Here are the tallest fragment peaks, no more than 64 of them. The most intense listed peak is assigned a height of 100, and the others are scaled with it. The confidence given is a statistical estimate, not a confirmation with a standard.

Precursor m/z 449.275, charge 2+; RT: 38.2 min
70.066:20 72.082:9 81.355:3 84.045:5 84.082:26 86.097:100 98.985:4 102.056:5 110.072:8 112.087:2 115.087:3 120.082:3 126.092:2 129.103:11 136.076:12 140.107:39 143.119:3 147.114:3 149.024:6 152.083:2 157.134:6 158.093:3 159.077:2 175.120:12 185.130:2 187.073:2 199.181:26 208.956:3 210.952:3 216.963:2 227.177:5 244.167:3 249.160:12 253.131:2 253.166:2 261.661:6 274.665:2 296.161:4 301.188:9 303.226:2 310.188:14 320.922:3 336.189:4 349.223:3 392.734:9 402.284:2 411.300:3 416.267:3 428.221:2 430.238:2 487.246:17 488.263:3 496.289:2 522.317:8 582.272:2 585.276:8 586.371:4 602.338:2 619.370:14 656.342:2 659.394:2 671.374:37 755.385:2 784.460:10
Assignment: LLK[+56.0262]GEGPK - good
Modifications: propionylation on K3 | Molecular formula: C41H72N10O12 | Share of listed intensity explained: 57% | Bond coverage: 7 of 7 | Protein: Cellular retinoic acid-binding protein 2 (CRABP2, P29373) | Residues: 100-107 | Precursor neutral mass: 896.535 Da
Fragment annotation:
- 147.114: y1 +K
- 244.167: y2 +P
- 301.188: y3 +G
- 430.238: y4 +E
- 487.246: y5 +G
- 671.374: y6 +K[+56.0262]
- 336.189: y6++
- 784.460: y7 +L
- 392.734: y7++
- 227.177: b2 +LL
- 411.300: b3 +K[+56.0262]
- 129.103: y1-H2O
- 199.181: a2
- 159.077: internal-GE-CO
- 187.073: internal-GE
- 70.066: immonium P
- 84.045: immonium E-H2O
- 84.082: immonium K-NH3
- 86.097: immonium L/I
- 102.056: immonium E

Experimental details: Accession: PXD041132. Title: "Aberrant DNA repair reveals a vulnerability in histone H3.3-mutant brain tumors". The biological material was derived from Homo sapiens. Experimental condition: strain: U2OS; material: cells (histone gel bands from total extract). Enzymatic digestion was performed using trypsin. Instrument: Q Exactive HF; fragmentation: HCD.